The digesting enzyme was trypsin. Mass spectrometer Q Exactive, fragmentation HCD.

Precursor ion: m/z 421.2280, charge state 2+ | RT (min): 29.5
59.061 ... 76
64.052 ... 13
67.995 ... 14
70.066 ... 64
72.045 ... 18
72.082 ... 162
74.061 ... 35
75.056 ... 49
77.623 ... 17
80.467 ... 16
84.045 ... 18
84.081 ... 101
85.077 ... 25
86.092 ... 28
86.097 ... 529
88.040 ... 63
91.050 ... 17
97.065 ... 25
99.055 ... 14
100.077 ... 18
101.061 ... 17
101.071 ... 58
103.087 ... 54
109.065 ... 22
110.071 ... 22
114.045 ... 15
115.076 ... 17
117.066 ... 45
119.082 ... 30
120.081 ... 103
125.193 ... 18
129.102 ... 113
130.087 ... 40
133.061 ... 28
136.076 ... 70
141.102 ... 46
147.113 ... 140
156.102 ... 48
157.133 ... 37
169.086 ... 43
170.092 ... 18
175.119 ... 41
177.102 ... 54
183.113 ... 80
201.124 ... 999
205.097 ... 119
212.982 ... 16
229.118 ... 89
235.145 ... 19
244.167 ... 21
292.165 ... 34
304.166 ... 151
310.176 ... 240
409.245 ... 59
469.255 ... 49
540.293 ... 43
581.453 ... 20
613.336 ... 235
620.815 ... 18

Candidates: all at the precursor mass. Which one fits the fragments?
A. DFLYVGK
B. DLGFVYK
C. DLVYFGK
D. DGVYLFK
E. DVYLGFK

Candidate B: DLGFVYK. How many b and y ions match? 1 for A, 5 for B, 3 for C, 1 for D and 1 for E.

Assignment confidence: highly likely, 90%
Peak assignments: Imm-V at 72.082 | Imm-K-NH3 at 84.081 | Imm-L/I at 86.097 | a1 at 88.040 | Imm-F at 120.081 | y1-H2O at 129.102 | y1-NH3 at 130.087 | Imm-Y at 136.076 | y1 at 147.113 | internal GF-CO at 177.102 | a2 at 201.124 | internal GF at 205.097 | b2 at 229.118 | y2-H2O at 292.165 | internal GFV at 304.166 | y2 at 310.176 | y3 at 409.245 | y5 at 613.336